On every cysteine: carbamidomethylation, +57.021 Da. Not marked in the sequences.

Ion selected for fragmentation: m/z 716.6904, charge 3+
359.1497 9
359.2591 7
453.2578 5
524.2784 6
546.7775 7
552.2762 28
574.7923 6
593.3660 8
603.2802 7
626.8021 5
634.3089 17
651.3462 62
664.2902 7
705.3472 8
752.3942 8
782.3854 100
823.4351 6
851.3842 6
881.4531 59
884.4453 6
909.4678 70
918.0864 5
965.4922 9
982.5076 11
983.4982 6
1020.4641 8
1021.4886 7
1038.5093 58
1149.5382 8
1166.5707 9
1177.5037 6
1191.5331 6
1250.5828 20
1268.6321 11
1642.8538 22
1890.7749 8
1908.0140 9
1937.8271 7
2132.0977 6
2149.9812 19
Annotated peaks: 593.3660 = y(5), 909.4678 = y(8) +SDN, 1038.5093 = y(9) +E, 1166.5707 = y(10) +Q, 634.3089 = y(11)^2+ +T, 552.2762 = b(5), 651.3462 = b(6) +V, 782.3854 = b(7) +M, 881.4531 = b(8) +V, 982.5076 = b(9) +T, 1021.4886 = y(9)-17, 1149.5382 = y(10)-17, 1250.5828 = y(11)-17, 546.7775 = b(10)-18^2+, 524.2784 = a(5)
Hits:
1. LHDSVVMVTQESDNSFLVK, probability 99%
Chemical formula: C93H150N24O32S
Theoretical neutral mass: 2147.0569 Da
Error: -3.5 ppm
Neutral mass: 2147.049 Da

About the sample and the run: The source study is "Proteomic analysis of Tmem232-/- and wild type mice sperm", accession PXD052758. Taxonomy: Mus musculus. Sample details: material: sperm from caudal epididymis; time: 8 weeks old; multiplexed genotypes: Tmem232 knockout and wild type. Protease for the digest: trypsin. Acquisition instrument: timsTOF Pro. Peaks come from MaxQuant's processed lists, in which most multiply charged fragments are given as 1+.